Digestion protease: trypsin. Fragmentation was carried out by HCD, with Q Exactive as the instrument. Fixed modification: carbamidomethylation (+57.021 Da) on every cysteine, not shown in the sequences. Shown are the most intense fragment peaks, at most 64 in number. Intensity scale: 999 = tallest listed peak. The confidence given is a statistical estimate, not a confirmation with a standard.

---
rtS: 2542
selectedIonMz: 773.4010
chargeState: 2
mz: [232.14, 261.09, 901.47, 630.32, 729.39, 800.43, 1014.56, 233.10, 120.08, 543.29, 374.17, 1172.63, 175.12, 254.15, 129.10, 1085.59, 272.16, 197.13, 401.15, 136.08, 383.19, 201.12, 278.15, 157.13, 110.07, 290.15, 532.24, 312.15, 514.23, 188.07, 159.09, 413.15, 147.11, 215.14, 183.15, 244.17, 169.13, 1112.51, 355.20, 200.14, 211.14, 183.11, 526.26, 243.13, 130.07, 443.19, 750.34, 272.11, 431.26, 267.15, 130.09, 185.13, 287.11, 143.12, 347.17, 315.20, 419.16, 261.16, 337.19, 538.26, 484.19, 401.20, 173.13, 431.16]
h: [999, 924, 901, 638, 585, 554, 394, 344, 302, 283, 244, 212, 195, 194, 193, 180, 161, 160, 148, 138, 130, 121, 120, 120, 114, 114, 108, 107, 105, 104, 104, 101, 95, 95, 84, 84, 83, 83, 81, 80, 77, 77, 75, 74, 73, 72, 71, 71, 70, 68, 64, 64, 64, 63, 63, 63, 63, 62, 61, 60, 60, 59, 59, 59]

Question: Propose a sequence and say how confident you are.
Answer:
1. MELSALTAVSPVDGR, secure

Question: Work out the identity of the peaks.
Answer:
157.13,internal-AL-CO
169.13,internal-PV-CO
173.13,internal-LS-CO
175.12,y1
183.11,internal-LS-H2O
185.13,internal-AL
197.13,internal-PV
201.12,internal-LS
215.14,internal-LT
232.14,y2
233.10,a2
243.13,internal-EL
254.15,internal-LSA-H2O
261.09,b2
272.16,internal-LSA
312.15,internal-PVD
347.17,y3
355.20,internal-AVSP
374.17,b3
401.20,internal-ELSA
443.19,b4-H2O
514.23,b5-H2O
526.26,y5-NH3
532.24,b5
543.29,y5
630.32,y6
729.39,y7
800.43,y8
901.47,y9
1014.56,y10
1085.59,y11
1172.63,y12

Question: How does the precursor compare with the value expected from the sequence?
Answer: From the calculated m/z, 773.4007, an error of +0.4 ppm follows.

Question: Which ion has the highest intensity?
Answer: Ion: y2. m/z: 232.14. Corresponds to the last 2 residues (GR), charge 1+.